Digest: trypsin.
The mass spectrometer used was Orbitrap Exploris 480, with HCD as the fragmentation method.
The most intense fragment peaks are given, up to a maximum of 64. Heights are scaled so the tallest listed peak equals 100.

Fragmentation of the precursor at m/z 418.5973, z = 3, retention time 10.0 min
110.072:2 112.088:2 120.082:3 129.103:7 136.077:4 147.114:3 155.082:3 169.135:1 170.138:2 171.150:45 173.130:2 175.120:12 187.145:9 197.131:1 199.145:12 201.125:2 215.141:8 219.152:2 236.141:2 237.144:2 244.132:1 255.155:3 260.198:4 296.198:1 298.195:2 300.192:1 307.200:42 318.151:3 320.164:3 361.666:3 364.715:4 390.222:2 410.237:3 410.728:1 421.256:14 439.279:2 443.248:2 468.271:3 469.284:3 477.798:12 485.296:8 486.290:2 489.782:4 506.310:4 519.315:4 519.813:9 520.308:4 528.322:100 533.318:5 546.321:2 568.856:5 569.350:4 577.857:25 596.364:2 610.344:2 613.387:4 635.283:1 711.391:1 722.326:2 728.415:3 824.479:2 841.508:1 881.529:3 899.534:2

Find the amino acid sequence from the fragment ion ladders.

With m/z 418.5973 and charge 3+, the precursor has a neutral mass of 1252.770 Da.

y ladder, starting at 19.018 for water plus a proton, read from the C-terminus:
y1 175.120: +156.102 = R
y(n) 485.296: +310.176 = a stretch that the mass alone does not identify
y(n) 613.387: +128.091 = K
y(n) 728.415: +115.028 = D
y(n) 841.508: +113.093 = L/I
Delta (MH+ - last y): 412.27 = a stretch that the mass alone does not identify

Series: b; read from: N-terminus; start: a proton (1.007):
b2 199.145: +198.138 = tentatively V + V
b3 300.192: +101.047 = T

Given the precursor mass, the b ion at 300.192 and the y ion at 841.508 break bonds that are 113.08 apart: L/I

From these steps alone: {198.138}TLLDK{310.176}R. L is written for L/I.

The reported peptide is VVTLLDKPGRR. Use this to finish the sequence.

198.138 = VV (calculated 198.137)
310.176 = PGR (calculated 310.175)
Its calculated mass is 1252.762 Da, and the precursor gives 1252.770.

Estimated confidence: high
Peak annotations: [(528.32, "y9 2+"), (171.15, "a2"), (307.20, "y5 2+"), (577.86, "y10 2+"), (421.26, "y7 2+"), (199.15, "b2"), (175.12, "y1"), (477.80, "y8 2+"), (187.15, "int(TL-CO)"), (519.81, "y9-NH3 2+"), (485.30, "y4"), (215.14, "int(TL)"), (568.86, "y10-H2O 2+"), (613.39, "y5"), (569.35, "y10-NH3 2+"), (364.72, "y6 2+"), (519.32, "y9-H2O 2+"), (468.27, "y4-NH3"), (469.28, "y8-NH3 2+"), (728.42, "y6"), (155.08, "int(PG)"), (173.13, "int(VT-CO)"), (596.36, "y5-NH3"), (201.13, "int(VT)"), (112.09, "imm. R-NH3"), (824.48, "y7-NH3"), (439.28, "int(KPGR)"), (300.19, "b3"), (244.13, "int(DK)"), (711.39, "y6-NH3"), (197.13, "int(TL-H2O)"), (841.51, "y7")]